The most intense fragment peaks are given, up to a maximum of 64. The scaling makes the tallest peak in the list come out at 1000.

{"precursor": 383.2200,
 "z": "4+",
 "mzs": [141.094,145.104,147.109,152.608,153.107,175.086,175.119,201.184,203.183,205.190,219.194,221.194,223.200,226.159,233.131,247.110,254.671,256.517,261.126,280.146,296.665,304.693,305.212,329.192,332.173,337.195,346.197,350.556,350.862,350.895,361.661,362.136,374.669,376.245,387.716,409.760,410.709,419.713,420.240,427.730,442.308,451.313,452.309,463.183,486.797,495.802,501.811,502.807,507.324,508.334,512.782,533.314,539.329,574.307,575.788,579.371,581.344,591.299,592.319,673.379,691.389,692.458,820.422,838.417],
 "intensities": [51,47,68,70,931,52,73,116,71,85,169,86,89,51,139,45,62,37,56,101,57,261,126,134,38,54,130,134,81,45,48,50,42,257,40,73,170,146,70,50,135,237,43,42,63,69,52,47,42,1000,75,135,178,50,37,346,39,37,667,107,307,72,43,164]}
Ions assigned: {"y1+": 451.313, "y1++": 226.159, "y2+": 508.334, "y2++": 254.671, "y3+": 579.371, "y4+": 692.458, "b1+": 376.245, "b3+": 592.319, "b4+": 691.389, "b5+": 838.417, "b3-H2O+": 574.307, "b4-H2O+": 673.379, "internal-M(ox)L-CO": 233.131, "internal-VM(ox)": 247.110, "internal-M(ox)L": 261.126, "internal-DVM(ox)": 362.136, "internal-TDVM(ox)": 463.183, "tag ion": 305.212}
Rank 1: (itraq8)-ATDVM(ox)LAGK(itraq8), 90%
PTMs: an iTRAQ 8-plex tag on the N-terminus, oxidation on M5 and an iTRAQ 8-plex tag on K9
Chemical formula: C52[13C]14H116N16[15N]2O20S
Monoisotopic mass: 1528.8744 Da
Bonds covered: 7 of 8

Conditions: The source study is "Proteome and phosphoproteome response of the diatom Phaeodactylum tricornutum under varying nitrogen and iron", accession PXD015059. The material is from Phaeodactylum tricornutum. Sample conditions: material: cells. Digestion of the proteins employed trypsin. Instrument for these spectra: LTQ Orbitrap Velos.